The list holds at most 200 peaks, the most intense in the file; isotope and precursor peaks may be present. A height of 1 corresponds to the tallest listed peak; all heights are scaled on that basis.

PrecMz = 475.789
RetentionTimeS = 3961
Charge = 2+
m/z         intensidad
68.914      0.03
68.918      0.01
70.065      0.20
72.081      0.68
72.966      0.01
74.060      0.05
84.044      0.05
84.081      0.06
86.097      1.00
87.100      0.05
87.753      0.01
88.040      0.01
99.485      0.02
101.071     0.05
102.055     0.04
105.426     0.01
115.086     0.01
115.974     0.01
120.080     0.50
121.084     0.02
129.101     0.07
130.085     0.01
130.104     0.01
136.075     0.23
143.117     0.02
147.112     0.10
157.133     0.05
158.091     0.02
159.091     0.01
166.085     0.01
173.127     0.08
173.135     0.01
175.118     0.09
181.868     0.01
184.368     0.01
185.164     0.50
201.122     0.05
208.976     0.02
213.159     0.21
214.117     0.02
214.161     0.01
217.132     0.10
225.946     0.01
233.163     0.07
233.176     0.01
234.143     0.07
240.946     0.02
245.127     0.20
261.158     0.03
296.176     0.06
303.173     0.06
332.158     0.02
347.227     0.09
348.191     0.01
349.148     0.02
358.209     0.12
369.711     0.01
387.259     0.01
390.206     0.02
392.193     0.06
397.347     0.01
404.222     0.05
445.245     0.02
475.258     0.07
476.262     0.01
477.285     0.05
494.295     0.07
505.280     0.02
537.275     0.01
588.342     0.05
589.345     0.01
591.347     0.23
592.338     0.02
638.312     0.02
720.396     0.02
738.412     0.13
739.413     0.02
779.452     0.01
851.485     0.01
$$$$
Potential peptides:
1) VLFPFLSK (0.99)
PTMs: none
Elemental formula: C49H75N9O10
Theoretical neutral mass: 949.5637 Da
Share of listed intensity explained: 79%
Cleavages seen: 6 of 7
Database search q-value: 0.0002
Protein match: Protein YIF1 (PTTT1_LOCUS36416, A0A8J9T1A5)
Location: 180-187
Protein's organism: Phaeodactylum tricornutum
Neutral mass: 949.563 Da
Annotation: 70.065 (imm P); 72.081 (imm V); 84.081 (imm K-17); 86.097 (imm L/I); 87.100 (imm L/I isotope); 120.080 (imm F); 121.084 (imm F isotope); 129.101 (y1-18); 130.085 (y1-17); 130.104 (y1-18 isotope); 147.112 (y1); 173.127 (int. LS-28); 185.164 (a2); 201.122 (int. LS); 213.159 (b2); 214.161 (b2 isotope); 217.132 (int. FP-28); 233.163 (int. LF-28); 234.143 (y2); 245.127 (int. FP); 261.158 (int. LF); 296.176 (y5^2+); 347.227 (y3); 348.191 (int. FLS); 358.209 (int. LFP); 369.711 (y6^2+); 392.193 (int. FPF); 445.245 (int. PFLS); 494.295 (y4); 505.280 (int. LFPF); 591.347 (y5); 738.412 (y6); 739.413 (y6 isotope)
Another precursor seems to contribute: VNYALYLLATGAR, charge 3, m/z 475.60; its peaks: 175.118 (y1); 214.117 (b2); 303.173 (y3); 404.222 (y4); 475.258 (y5); 588.342 (y6)

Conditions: Source organism: Phaeodactylum tricornutum. Sample details: material: cells. Digest: trypsin. The spectra were recorded on Q Exactive Plus.